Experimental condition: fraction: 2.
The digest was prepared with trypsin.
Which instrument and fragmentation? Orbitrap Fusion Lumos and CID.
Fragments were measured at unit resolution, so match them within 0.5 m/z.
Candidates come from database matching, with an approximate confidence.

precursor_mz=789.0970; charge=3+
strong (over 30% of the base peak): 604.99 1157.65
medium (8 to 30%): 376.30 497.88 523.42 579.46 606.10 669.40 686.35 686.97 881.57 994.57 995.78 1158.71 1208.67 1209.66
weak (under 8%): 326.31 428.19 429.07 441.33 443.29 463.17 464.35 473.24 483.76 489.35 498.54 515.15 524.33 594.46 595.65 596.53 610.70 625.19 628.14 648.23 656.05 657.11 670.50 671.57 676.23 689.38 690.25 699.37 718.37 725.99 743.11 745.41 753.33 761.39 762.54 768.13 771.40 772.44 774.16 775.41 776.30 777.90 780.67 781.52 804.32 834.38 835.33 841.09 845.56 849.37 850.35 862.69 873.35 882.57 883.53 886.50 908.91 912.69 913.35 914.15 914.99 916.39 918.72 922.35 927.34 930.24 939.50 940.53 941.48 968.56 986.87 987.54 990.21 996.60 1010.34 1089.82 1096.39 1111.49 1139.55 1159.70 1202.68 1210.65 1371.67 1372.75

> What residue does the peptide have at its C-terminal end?
Lysine, i.e. K.

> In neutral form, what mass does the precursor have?
Evaluating 3 × (m/z − 1.00728) gives 2364.269 Da.

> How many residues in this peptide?
16 residues.

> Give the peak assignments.
| m/z | ion |
|---|---|
| 376.30 | y1+ |
| 497.88 | b7++ |
| 523.42 | y2+ |
| 524.33 | y2+ 13C |
| 579.46 | b8++ |
| 594.46 | y3+ |
| 604.99 | y8++ |
| 669.40 | b4+ |
| 670.50 | b4+ 13C |
| 686.35 | y9++ |
| 743.11 | y10++ |
| 881.57 | b6+ |
| 882.57 | b6+ 13C |
| 940.53 | y5+ |
| 994.57 | b7+ |
| 1157.65 | b8+ |
| 1158.71 | b8+ 13C |
| 1208.67 | y8+ |
| 1209.66 | y8+ 13C |

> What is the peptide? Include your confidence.
[TMT6plex]-VVIQPDIYPGNC[Carbamidomethyl]WAFK[TMT6plex]
P(correct): 99%
Other contenders: -

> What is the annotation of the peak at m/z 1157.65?
m/z 1157.65 = b8+; the first 8 residues (VVIQPDIY), charge 1+.

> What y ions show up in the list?
y1, y2, y3, y5, y8, y9 and y10.

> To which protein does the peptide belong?
SUN domain-containing protein 1 (SUN1, O94901), residues 657 to 672.

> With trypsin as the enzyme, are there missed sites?
Zero.